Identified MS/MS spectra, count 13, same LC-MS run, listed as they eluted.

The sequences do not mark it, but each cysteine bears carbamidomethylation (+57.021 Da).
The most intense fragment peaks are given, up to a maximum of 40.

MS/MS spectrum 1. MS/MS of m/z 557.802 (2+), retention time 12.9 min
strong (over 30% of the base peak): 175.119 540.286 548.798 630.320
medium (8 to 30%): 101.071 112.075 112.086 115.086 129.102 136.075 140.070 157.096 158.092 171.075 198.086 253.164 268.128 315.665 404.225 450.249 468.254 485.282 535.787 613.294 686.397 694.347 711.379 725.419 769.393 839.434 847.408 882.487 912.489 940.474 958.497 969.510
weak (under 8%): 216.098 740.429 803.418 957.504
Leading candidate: QSLRPEQTR 99%
Bonds covered: 5 of 8
Observed mass: 1113.589 Da
Stretches of unproven order: Q1-S2, L3-R4, P5-E6
Explained peaks: 101.071 [a1], 112.086 [imm(R-NH3)], 158.092 [y1-NH3], 175.119 [y1], 198.086 [b2-H2O], 216.098 [b2], 315.665 [y5²⁺], 404.225 [y3], 468.254 [b4-NH3], 485.282 [b4], 548.798 [p-H2O²⁺], 613.294 [y5-NH3], 630.320 [y5], 694.347 [b6-NH3], 711.379 [b6], 769.393 [y6-NH3], 839.434 [b7], 969.510 [y8-NH3]

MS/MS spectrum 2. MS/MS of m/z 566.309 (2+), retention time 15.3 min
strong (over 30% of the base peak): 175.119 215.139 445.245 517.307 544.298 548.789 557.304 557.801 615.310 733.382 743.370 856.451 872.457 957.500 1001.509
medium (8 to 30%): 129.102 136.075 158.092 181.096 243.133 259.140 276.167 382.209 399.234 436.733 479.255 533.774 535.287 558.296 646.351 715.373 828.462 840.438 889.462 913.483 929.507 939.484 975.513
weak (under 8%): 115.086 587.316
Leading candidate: LERSEQLTR 99%
Bonds covered: 7 of 8
Observed mass: 1130.603 Da
Stretches of unproven order: L1-E2
Explained peaks: 158.092 [y1-NH3], 175.119 [y1], 215.139 [a2], 243.133 [b2], 259.140 [y2-NH3], 276.167 [y2], 382.209 [b3-NH3], 399.234 [b3], 436.733 [y7-NH3²⁺], 445.245 [y7²⁺], 479.255 [b8²⁺], 517.307 [y4], 557.304 [p-H2O²⁺], 557.801 [p-NH3²⁺], 587.316 [a5], 615.310 [b5], 646.351 [y5], 715.373 [y6-H2O], 733.382 [y6], 743.370 [b6], 856.451 [b7], 872.457 [y7-NH3], 929.507 [a8], 939.484 [b8-H2O], 957.500 [b8], 1001.509 [y8-NH3]

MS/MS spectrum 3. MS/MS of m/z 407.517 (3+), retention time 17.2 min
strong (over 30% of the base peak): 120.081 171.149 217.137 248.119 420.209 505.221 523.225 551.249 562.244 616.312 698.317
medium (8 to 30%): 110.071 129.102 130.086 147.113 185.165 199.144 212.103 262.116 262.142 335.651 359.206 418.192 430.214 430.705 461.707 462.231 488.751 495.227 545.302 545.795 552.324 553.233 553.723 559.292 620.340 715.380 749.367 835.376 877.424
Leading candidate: PNSSHFMGTDK 99%
Bonds covered: 9 of 10
Observed mass: 1219.529 Da
Stretches of unproven order: G8-T9
Explained peaks: 110.071 [imm(H)], 120.081 [imm(F)], 129.102 [y1-H2O], 130.086 [y1-NH3], 147.113 [y1], 212.103 [b2], 262.116 [b5²⁺], 262.142 [y2], 335.651 [b6²⁺], 418.192 [y7²⁺], 420.209 [y4], 461.707 [y8²⁺], 495.227 [a5], 505.221 [y9²⁺], 523.225 [b5], 551.249 [y5], 562.244 [y10²⁺], 698.317 [y6], 835.376 [y7]

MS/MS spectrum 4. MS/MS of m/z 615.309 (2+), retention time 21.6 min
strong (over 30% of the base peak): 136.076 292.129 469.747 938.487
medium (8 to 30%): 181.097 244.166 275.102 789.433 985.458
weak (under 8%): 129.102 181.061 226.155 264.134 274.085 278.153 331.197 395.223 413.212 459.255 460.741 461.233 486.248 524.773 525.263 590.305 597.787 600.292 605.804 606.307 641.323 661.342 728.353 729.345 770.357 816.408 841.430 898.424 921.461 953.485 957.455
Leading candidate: YQPLQNHAKM 99%
Bonds covered: 6 of 9
Observed mass: 1228.603 Da
Stretches of unproven order: Y1-Q2, H7-A8, K9-M10
Explained peaks: 136.076 [imm(Y)], 264.134 [a2], 275.102 [b2-NH3], 278.153 [y2], 292.129 [b2], 461.233 [y8-NH3²⁺], 469.747 [y8²⁺], 486.248 [y4], 525.263 [y9-NH3²⁺], 590.305 [int. PLQNH], 600.292 [y5], 606.307 [p-H2O²⁺], 661.342 [int. PLQNHA], 728.353 [y6], 841.430 [y7], 921.461 [y8-NH3], 938.487 [y8]

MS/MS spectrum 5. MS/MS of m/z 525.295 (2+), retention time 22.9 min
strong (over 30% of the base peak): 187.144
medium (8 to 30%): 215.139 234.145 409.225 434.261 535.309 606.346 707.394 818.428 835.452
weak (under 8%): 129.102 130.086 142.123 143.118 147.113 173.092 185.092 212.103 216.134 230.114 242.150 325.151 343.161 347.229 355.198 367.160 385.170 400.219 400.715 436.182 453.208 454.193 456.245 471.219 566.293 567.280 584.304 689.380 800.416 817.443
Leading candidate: TLQTATSLSK 99%
Bonds covered: 8 of 9
Observed mass: 1048.575 Da
Stretches of unproven order: T1-L2
Explained peaks: 129.102 [y1-H2O], 130.086 [y1-NH3], 147.113 [y1], 173.092 [int. TA], 187.144 [a2], 212.103 [int. QT-H2O], 215.139 [b2], 216.134 [y2-H2O], 230.114 [int. QT], 234.145 [y2], 242.150 [int. LQ], 347.229 [y3], 409.225 [y8-H2O²⁺], 434.261 [y4], 535.309 [y5], 606.346 [y6], 689.380 [y7-H2O], 707.394 [y7], 817.443 [y8-H2O], 818.428 [y8-NH3], 835.452 [y8]

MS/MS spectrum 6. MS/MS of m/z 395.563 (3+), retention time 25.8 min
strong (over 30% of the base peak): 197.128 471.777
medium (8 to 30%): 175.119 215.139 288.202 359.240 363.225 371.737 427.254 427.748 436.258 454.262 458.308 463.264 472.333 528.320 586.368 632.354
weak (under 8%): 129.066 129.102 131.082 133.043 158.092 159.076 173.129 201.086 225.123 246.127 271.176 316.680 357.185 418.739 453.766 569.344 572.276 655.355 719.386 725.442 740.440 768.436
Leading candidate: ELAERQGLLR 99%
Bonds covered: 8 of 9
Observed mass: 1183.667 Da
Stretches of unproven order: G7-L8
Explained peaks: 158.092 [y1-NH3], 175.119 [y1], 201.086 [int. AE], 215.139 [a2], 225.123 [b2-H2O], 271.176 [y2-NH3], 288.202 [y2], 357.185 [int. AER], 363.225 [y6-NH3²⁺], 371.737 [y6²⁺], 427.254 [y7-H2O²⁺], 427.748 [y7-NH3²⁺], 436.258 [y7²⁺], 458.308 [y4], 463.264 [y8-NH3²⁺], 471.777 [y8²⁺], 528.320 [y9²⁺], 569.344 [y5-NH3], 586.368 [y5], 725.442 [y6-NH3]

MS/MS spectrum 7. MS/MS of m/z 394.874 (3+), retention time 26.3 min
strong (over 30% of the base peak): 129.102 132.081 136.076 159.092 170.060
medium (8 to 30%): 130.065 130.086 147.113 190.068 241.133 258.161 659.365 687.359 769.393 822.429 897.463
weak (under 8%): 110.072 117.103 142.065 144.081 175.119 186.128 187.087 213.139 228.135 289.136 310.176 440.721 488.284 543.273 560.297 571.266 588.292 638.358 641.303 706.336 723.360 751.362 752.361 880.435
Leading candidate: WVQMRTAYK 99%
Bonds covered: 5 of 8
Observed mass: 1181.600 Da
Stretches of unproven order: W1-V2, R5-A7
Explained peaks: 129.102 [y1-H2O], 130.086 [y1-NH3], 136.076 [imm(Y)], 147.113 [y1], 159.092 [imm(W)], 258.161 [a2], 310.176 [y2], 440.721 [y7-NH3²⁺], 638.358 [y5], 769.393 [y6], 880.435 [y7-NH3], 897.463 [y7]

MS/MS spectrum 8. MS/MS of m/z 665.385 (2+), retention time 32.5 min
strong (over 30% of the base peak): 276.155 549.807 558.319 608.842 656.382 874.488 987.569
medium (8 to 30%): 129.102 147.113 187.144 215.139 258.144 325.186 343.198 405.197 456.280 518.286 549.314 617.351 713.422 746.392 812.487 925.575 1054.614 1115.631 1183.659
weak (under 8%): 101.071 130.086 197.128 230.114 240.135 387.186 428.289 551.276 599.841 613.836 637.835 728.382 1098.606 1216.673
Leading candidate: ITQLKEVLEEK 99%
Bonds covered: 10 of 10
Observed mass: 1328.755 Da
Stretches of unproven order: none
Explained peaks: 101.071 [imm(Q)], 129.102 [y1-H2O], 130.086 [y1-NH3], 147.113 [y1], 187.144 [a2], 197.128 [b2-H2O], 215.139 [b2], 230.114 [int. TQ], 258.144 [y2-H2O], 276.155 [y2], 325.186 [b3-H2O], 343.198 [b3], 387.186 [y3-H2O], 405.197 [y3], 428.289 [a4], 456.280 [b4], 518.286 [y4], 549.314 [y9-H2O²⁺], 549.807 [y9-NH3²⁺], 558.319 [y9²⁺], 599.841 [y10-H2O²⁺], 608.842 [y10²⁺], 617.351 [y5], 656.382 [p-H2O²⁺], 713.422 [b6], 728.382 [y6-H2O], 746.392 [y6], 812.487 [b7], 874.488 [y7], 925.575 [b8], 987.569 [y8], 1054.614 [b9], 1098.606 [y9-NH3], 1115.631 [y9], 1183.659 [b10], 1216.673 [y10]

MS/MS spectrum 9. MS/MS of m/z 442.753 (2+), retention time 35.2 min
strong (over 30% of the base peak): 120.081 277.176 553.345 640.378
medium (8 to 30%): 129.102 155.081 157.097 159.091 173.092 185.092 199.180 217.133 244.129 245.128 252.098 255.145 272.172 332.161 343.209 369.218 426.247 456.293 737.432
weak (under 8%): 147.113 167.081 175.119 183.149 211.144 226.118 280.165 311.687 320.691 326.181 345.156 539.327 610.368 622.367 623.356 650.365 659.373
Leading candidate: FPSPLAPR 99%
Bonds covered: 7 of 7
Observed mass: 883.491 Da
Stretches of unproven order: none
Explained peaks: 120.081 [imm(F)], 157.097 [int. PS-CO], 167.081 [int. PS-H2O], 175.119 [y1], 183.149 [int. PL-CO], 185.092 [int. PS], 211.144 [int. PL], 217.133 [a2], 245.128 [b2], 255.145 [y2-NH3], 272.172 [y2], 277.176 [y5²⁺], 311.687 [y6-H2O²⁺], 320.691 [y6²⁺], 326.181 [y3-NH3], 332.161 [b3], 343.209 [y3], 369.218 [y7²⁺], 456.293 [y4], 553.345 [y5], 622.367 [y6-H2O], 623.356 [y6-NH3], 640.378 [y6], 737.432 [y7]

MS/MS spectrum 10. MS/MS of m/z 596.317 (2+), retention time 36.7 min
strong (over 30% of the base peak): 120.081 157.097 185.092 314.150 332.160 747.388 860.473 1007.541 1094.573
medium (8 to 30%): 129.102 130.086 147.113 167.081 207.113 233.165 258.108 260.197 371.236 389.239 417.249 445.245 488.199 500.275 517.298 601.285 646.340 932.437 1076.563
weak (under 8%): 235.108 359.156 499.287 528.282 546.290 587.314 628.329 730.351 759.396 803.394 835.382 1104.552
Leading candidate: PSFLTEQELK 99%
Bonds covered: 9 of 9
Observed mass: 1190.619 Da
Stretches of unproven order: none
Explained peaks: 120.081 [imm(F)], 129.102 [y1-H2O], 130.086 [y1-NH3], 147.113 [y1], 157.097 [a2], 167.081 [b2-H2O], 185.092 [b2], 207.113 [int. SF-CO], 235.108 [int. SF], 258.108 [int. EQ], 260.197 [y2], 314.150 [b3-H2O], 332.160 [b3], 359.156 [int. TEQ], 389.239 [y3], 417.249 [a4], 445.245 [b4], 488.199 [int. TEQE], 499.287 [y4-H2O], 500.275 [y4-NH3], 517.298 [y4], 528.282 [b5-H2O], 546.290 [b5], 587.314 [p-H2O²⁺], 628.329 [y5-H2O], 646.340 [y5], 747.388 [y6], 803.394 [b7], 860.473 [y7], 932.437 [b8], 1007.541 [y8], 1076.563 [y9-H2O], 1094.573 [y9]

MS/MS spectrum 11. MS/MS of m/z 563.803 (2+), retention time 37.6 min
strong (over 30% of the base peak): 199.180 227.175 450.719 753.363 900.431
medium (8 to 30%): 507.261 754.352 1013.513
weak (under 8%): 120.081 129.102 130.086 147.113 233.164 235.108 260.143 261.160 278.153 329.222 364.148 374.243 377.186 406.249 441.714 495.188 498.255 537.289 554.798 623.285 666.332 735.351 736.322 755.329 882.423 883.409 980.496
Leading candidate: LLFSEMKMK 99%
Bonds covered: 8 of 8
Observed mass: 1125.591 Da
Stretches of unproven order: none
Explained peaks: 120.081 [imm(F)], 129.102 [y1-H2O], 130.086 [y1-NH3], 147.113 [y1], 199.180 [a2], 227.175 [b2], 233.164 [int. LF-CO], 235.108 [int. FS], 260.143 [y2-H2O], 261.160 [int. LF], 278.153 [y2], 364.148 [int. FSE], 374.243 [b3], 377.186 [y6²⁺], 406.249 [y3], 441.714 [y7-H2O²⁺], 450.719 [y7²⁺], 495.188 [int. FSEM], 498.255 [y8-H2O²⁺], 507.261 [y8²⁺], 537.289 [y4], 554.798 [p-H2O²⁺], 666.332 [y5], 735.351 [y6-H2O], 753.363 [y6], 882.423 [y7-H2O], 883.409 [y7-NH3], 900.431 [y7], 980.496 [b8], 1013.513 [y8]

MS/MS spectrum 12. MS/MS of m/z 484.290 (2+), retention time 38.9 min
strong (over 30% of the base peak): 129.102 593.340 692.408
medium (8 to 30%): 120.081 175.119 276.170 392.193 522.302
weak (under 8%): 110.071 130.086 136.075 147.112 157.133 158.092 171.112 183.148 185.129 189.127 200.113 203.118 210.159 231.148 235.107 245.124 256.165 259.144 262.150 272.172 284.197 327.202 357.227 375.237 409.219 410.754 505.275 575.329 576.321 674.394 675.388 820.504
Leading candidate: FKVALFSR 99%
Bonds covered: 7 of 7
Observed mass: 966.565 Da
Stretches of unproven order: none
Explained peaks: 120.081 [imm(F)], 157.133 [int. AL-CO], 158.092 [y1-NH3], 171.112 [int. VA], 175.119 [y1], 185.129 [int. AL], 235.107 [int. FS], 245.124 [y2-NH3], 259.144 [b2-NH3], 262.150 [y2], 276.170 [b2], 284.197 [int. VAL], 357.227 [b3-H2O], 375.237 [b3], 392.193 [y3-NH3], 409.219 [y3], 410.754 [y7²⁺], 505.275 [y4-NH3], 522.302 [y4], 575.329 [y5-H2O], 593.340 [y5], 674.394 [y6-H2O], 675.388 [y6-NH3], 692.408 [y6], 820.504 [y7]

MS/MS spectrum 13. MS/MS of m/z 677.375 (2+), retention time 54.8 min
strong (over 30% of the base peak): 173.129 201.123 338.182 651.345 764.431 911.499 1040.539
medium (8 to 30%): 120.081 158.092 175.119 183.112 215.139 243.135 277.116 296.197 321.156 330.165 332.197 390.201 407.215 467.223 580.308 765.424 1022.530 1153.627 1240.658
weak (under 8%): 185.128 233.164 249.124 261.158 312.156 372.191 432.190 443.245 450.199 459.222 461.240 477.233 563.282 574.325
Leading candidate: LSLEFLAIEYR 99%
Bonds covered: 10 of 10
Observed mass: 1352.735 Da
Stretches of unproven order: none
Explained peaks: 120.081 [imm(F)], 158.092 [y1-NH3], 173.129 [a2], 175.119 [y1], 183.112 [b2-H2O], 185.128 [int. LA], 201.123 [b2], 215.139 [int. LE-CO], 233.164 [int. FL-CO], 243.135 [int. LE], 249.124 [int. EF-CO], 261.158 [int. FL], 277.116 [int. EF], 296.197 [b3-H2O], 312.156 [int. SLE-H2O], 321.156 [y2-NH3], 330.165 [int. SLE], 332.197 [int. FLA], 338.182 [y2], 372.191 [int. LEF-H2O], 390.201 [int. LEF], 450.199 [y3-NH3], 461.240 [int. EFLA], 467.223 [y3], 477.233 [int. SLEF], 563.282 [y4-NH3], 580.308 [y4], 651.345 [y5], 764.431 [y6], 911.499 [y7], 1022.530 [y8-H2O], 1040.539 [y8], 1153.627 [y9], 1240.658 [y10]

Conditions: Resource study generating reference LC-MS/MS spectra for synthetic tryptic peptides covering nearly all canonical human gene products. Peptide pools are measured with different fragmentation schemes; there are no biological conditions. The sample: run type: standard. Fragmentation by HCD. Sample: chemically synthesised peptides.